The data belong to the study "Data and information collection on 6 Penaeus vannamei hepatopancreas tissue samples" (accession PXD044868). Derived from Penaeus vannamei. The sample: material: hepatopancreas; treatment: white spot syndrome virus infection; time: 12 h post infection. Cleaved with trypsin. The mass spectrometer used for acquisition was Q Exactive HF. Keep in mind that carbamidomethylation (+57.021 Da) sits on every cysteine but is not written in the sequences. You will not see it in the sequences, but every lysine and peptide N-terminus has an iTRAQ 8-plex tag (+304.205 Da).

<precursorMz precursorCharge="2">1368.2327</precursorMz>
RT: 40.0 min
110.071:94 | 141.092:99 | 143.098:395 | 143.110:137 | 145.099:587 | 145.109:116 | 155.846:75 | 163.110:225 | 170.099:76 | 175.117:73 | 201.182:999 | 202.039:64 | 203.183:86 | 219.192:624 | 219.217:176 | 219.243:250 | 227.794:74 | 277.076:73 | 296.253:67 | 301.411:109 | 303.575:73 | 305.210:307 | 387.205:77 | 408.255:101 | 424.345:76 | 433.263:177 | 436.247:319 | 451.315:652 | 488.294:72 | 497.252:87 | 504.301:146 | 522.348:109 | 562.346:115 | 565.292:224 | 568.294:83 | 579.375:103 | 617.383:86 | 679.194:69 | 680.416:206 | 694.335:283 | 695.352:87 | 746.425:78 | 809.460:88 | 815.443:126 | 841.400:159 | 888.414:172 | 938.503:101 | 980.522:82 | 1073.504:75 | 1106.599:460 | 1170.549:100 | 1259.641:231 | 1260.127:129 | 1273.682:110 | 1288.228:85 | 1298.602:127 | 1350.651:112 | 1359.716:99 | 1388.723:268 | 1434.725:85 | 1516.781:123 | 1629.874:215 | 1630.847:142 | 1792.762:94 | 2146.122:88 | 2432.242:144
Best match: MEEFKDQLPAEETQK 0.99
Precursor mass error: -3.9 ppm
Explained intensity: 36%
Neutral mass: 2734.451 Da
Order not fixed by the main ion series: P9-A10
Marked peaks:
tag ion: 305.210
a1: 408.255
b1: 436.247
y1: 451.315
y2-NH3: 562.346
b2: 565.292
y2: 579.375
y3: 680.416
b3: 694.335
y4: 809.460
b8++: 815.443
b4: 841.400
y5: 938.503
y7: 1106.599
b5: 1273.682
precursor-NH3++: 1359.716
b6: 1388.723
b7: 1516.781
b8: 1629.874